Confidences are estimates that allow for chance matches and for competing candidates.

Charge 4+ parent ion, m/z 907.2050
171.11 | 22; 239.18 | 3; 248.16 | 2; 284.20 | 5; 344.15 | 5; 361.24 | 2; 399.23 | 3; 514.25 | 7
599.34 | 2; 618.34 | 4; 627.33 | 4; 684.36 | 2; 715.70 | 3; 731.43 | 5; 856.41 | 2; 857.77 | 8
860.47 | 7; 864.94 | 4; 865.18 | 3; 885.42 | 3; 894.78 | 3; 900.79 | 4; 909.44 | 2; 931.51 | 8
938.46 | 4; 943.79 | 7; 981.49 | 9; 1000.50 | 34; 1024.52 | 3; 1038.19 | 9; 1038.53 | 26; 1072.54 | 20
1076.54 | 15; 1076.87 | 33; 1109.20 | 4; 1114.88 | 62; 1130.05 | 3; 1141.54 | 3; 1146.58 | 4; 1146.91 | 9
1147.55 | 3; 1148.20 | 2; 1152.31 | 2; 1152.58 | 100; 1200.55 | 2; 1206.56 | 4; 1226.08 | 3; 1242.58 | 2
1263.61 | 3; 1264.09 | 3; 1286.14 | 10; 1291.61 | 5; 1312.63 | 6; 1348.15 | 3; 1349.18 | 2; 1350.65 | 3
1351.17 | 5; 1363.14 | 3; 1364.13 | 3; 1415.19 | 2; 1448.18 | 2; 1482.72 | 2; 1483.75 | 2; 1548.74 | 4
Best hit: AVIDDLGLEEPSKDPTQMRPEEMIAEIQELTK 0.99
Mods: none; Molecular formula: C155H257N39O56S2; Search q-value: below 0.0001; Protein match: ABC1 atypical kinase-like domain-containing protein (ubiB1, A0A0D8FSK2)
Labelled peaks:
248.16 y2
361.24 y3
618.34 y5
731.43 y6
860.47 y7
931.51 y8
1072.54 y18++
1130.05 y19++
1286.14 y22++
857.77 y22+++
1350.65 y23++
900.79 y23+++
1415.19 y24++
943.79 y24+++
981.49 y25+++
1000.50 y26+++
1038.19 y27+++
1076.54 y28+++
1114.88 y29+++
171.11 b2
284.20 b3
399.23 b4
514.25 b5
627.33 b6
684.36 b7
1152.58 b11
1482.72 b14
1226.08 b22++
1291.61 b23++
1348.15 b24++
1448.18 b26++
599.34 a6
344.15 int. IDD
1038.53 y27+++ isotope
1076.87 y28+++ isotope

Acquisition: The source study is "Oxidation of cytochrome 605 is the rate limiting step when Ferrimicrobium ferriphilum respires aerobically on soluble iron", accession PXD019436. Sample species: Ferrimicrobium acidiphilum DSM 19497. Conditions of this sample: strain: DSM 19497; material: cells. The protease used was trypsin. Instrument: Orbitrap Fusion; fragmentation: HCD.